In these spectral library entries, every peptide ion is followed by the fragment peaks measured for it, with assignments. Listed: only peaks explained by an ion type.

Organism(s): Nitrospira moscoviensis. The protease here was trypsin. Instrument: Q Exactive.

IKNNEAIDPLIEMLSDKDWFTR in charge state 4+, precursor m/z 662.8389
(1054.491,999) y8
(584.294,907) y9^2+
(609.312,871) y4
(183.148,837) int PL-CO
(670.351,732) b6
(770.871,722) y12^2+
(211.143,713) int PL
(1167.580,627) y9
(714.330,611) y11^2+
(852.431,590) y6
(649.811,514) y10^2+
(898.462,506) b8
(875.946,489) y14^2+
(1427.653,476) y11
(1298.614,451) y10
(724.342,438) y5
(243.133,433) int IE
(326.169,428) int IDP
(967.462,423) y7
(705.328,416) y11-H2O^2+
(229.117,361) int ID
(324.227,313) int PLI
(653.328,313) b6-NH3
(374.175,301) int IEM
(453.271,298) int PLIE
(261.088,261) int EM
(185.091,259) int DP-CO
(201.122,247) int LS
(423.233,245) y3
(215.138,224) int IE-CO
(527.752,217) y8^2+
(276.165,210) y2
(783.428,202) b7
(229.093,199) int NN
(599.317,189) b5
(429.173,186) int NNEA
(244.092,183) int NE
(213.085,170) int DP
(827.414,160) y13^2+
(439.257,157) int IDPL
(233.094,157) int EM-CO
ID confidence: 99%

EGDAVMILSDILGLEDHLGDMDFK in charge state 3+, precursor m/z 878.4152
(284.088,999) b3-H2O
(316.149,829) int LSD
(294.181,790) y2
(355.124,773) b4-H2O
(1376.604,746) y12
(217.136,723) int MI-CO
(302.097,652) b3
(373.134,470) b4
(245.132,398) int MI
(444.206,369) a5
(1489.685,335) y13
(1206.505,323) y10
(429.232,313) int ILSD
(712.294,293) y6
(343.161,264) int GDAV
(472.199,261) b5
(540.250,258) y4
(825.382,247) y7
(962.434,241) y8
(244.093,240) int GDA
(298.138,220) int LSD-H2O
(231.115,204) int VM
(454.195,199) b5-H2O
(187.069,179) b2
(201.124,178) int LS
(345.139,175) a4
ID confidence: 99%